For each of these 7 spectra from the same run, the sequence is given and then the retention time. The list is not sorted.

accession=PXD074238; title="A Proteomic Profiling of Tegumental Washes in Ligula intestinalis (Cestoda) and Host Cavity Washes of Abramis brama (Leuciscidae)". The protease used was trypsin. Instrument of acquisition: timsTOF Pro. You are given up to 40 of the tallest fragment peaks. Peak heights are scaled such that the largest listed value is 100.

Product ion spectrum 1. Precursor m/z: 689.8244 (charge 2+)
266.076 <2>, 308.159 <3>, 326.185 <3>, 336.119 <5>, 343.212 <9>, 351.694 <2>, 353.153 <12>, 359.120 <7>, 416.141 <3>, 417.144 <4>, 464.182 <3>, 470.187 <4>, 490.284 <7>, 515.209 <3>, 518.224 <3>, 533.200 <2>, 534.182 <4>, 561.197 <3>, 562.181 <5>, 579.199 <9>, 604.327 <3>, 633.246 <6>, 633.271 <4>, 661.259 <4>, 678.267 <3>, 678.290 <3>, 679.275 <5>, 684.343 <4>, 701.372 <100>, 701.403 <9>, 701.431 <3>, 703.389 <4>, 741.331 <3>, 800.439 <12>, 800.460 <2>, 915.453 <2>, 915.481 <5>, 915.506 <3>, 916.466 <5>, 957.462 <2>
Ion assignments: y3 = 343.212, y4 = 490.284, y5 = 604.327, y6 = 701.372, y7 = 800.439, y8 = 915.481, b3 = 336.119, b4 = 464.182, b5 = 579.199, b6 = 678.267, y3-17 = 326.185, y6-17 = 684.343, b5-18 = 561.197, b5-17 = 562.181, b6-17 = 661.259, internal-DQD = 359.120, internal-GDQD = 416.141
Interpretation: YGDQDVPNFPAR
Estimated probability: 99%
Could also be: none
Recorded at 35.2 min

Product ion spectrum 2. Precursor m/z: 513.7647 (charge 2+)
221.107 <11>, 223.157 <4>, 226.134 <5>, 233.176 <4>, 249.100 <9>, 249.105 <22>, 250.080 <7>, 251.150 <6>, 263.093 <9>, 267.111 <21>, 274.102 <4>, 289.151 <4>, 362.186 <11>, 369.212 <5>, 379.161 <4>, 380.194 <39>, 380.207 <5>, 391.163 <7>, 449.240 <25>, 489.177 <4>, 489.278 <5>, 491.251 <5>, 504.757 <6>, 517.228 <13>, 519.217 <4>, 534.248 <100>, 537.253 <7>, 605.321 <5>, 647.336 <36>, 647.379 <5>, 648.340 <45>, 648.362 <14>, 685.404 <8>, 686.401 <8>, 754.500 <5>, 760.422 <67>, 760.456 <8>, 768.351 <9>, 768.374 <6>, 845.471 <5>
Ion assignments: y4 = 534.248, y5 = 647.336, y6 = 760.422, y7^2 = 449.240, b2 = 267.111, b3 = 380.194, y4-17 = 517.228, b2-18 = 249.100, b3-18 = 362.186, precursor-18^2 = 504.757, internal-HL-28 = 223.157, internal-HL = 251.150
Interpretation: EHLLPMMR
Estimated probability: 95%
Could also be: none
Recorded at 35.9 min

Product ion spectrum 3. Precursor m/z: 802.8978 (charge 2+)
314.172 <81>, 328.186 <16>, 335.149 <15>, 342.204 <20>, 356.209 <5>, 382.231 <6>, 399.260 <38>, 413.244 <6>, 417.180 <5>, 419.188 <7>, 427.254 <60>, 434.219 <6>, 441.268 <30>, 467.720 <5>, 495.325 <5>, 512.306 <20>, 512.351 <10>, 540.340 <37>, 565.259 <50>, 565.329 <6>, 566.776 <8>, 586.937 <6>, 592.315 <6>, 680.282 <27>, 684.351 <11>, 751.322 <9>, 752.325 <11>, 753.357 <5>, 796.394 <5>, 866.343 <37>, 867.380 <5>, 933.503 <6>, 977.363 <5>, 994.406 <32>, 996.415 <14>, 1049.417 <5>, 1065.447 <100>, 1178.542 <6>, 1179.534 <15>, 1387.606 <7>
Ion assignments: y2 = 335.149, y3 = 434.219, y4 = 565.259, y5 = 680.282, y6 = 751.322, y7 = 866.343, y8 = 994.406, y9 = 1065.447, y10 = 1178.542, y13^2 = 753.357, b3 = 314.172, b4 = 427.254, b5 = 540.340, a4 = 399.260, internal-VDL = 328.186, internal-DLL = 342.204, internal-ADMV = 417.180, internal-VDLL = 441.268
Interpretation: VVDLLAQDADMVC(cam)R
Estimated probability: 99%
Could also be: none
Recorded at 50.0 min

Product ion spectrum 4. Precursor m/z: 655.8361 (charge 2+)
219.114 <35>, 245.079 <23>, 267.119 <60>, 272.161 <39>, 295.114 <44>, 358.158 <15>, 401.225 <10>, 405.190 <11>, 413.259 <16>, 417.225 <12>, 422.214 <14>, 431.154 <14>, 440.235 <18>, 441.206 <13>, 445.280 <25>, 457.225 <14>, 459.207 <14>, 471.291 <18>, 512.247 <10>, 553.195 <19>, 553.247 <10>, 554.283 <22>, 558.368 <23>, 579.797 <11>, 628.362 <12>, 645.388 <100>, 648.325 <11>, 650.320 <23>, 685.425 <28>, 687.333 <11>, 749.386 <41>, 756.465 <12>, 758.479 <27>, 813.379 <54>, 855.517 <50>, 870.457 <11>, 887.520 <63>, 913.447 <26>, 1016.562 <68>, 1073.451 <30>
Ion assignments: y4 = 445.280, y5 = 558.368, y6 = 645.388, y7 = 758.479, y8 = 887.520, y9 = 1016.562, b2 = 295.114, b4 = 553.195, y6-17 = 628.362, a2 = 267.119, internal-EEIS = 459.207
Interpretation: YMEEISLNIAK
Estimated probability: 99%
Could also be: none
Recorded at 47.5 min

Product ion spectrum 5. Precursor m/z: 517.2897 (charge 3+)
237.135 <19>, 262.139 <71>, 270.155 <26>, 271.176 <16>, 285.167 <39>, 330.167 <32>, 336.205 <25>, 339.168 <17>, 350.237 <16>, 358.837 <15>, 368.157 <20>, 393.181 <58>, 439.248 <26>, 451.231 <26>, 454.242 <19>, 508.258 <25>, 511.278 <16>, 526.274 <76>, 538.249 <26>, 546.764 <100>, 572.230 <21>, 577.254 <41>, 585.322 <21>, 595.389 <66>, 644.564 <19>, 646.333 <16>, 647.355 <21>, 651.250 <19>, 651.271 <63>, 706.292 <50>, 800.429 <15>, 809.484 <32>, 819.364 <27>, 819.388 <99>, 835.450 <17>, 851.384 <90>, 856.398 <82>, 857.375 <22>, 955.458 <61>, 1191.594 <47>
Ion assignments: y5 = 595.389, y7 = 809.484, b2 = 285.167, b4 = 439.248, b5 = 526.274, b8 = 856.398, b9 = 955.458, b10^2 = 546.764, b11 = 1191.594, b5-18 = 508.258, b10-17^2 = 538.249, precursor-18^3 = 511.278, internal-VHV = 336.205, internal-DVHV = 451.231, internal-PGSSQD = 572.230
Interpretation: RQPGSSQDVHVVLK
Estimated probability: 99%
Could also be: none
Recorded at 22.6 min

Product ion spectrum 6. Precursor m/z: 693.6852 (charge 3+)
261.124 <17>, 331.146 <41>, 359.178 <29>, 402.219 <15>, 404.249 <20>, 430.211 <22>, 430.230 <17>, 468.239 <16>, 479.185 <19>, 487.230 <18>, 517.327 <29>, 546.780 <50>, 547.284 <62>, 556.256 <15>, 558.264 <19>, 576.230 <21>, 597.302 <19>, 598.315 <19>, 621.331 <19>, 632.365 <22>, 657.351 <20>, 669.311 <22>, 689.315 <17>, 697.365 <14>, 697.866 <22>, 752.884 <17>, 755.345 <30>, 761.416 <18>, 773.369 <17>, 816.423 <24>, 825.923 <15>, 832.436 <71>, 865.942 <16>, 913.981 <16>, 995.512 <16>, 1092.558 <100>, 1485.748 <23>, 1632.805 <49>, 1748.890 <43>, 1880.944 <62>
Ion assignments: y3 = 404.249, y4 = 517.327, y5 = 632.365, y6 = 761.416, y7 = 832.436, y8 = 995.512, y9 = 1092.558, y9^2 = 546.780, y10^2 = 597.302, y12^2 = 697.365, y15 = 1748.890, b3 = 331.146, b4 = 430.211, b5 = 558.264, b7 = 773.369, y13-17^2 = 752.884, y14-17 = 1632.805, y14-18^2 = 816.423, y15-18^2 = 865.942, b6-17 = 669.311, b7-18 = 755.345, a4 = 402.219, internal-PY = 261.124, internal-QSLT = 430.230, internal-QMVQ = 487.230, internal-PYAED = 576.230, internal-PYAEDL = 689.315, y9^2 isotope = 547.284, y12^2 isotope = 697.866
Interpretation: AQMVQQSLTPYAEDLKEK
Estimated probability: 99%
Could also be: none
Recorded at 40.4 min

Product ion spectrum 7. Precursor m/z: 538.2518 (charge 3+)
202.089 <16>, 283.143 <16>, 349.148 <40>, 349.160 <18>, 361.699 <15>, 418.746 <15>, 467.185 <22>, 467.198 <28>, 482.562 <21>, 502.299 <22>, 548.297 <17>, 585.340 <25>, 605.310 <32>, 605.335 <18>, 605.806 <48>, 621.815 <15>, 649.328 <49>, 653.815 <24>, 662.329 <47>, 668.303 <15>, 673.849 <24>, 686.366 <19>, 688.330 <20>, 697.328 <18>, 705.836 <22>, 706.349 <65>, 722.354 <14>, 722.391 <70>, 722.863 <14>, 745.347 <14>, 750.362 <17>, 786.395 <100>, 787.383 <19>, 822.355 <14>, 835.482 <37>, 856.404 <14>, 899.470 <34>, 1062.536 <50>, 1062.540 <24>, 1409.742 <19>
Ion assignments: y4 = 502.299, y5 = 649.328, y6 = 786.395, y7 = 899.470, y8 = 1062.540, y9^2 = 605.310, y10^2 = 662.329, y11^2 = 705.836, y5-64 = 585.340, y6-64 = 722.391, y7-64 = 835.482, y10-17^2 = 653.815, y11-64^2 = 673.849, y11-17^2 = 697.328, internal-SNF = 349.148
Interpretation: DSSNFYLHM(ox)NQLK
Estimated probability: 99%
Could also be: none
Recorded at 32.3 min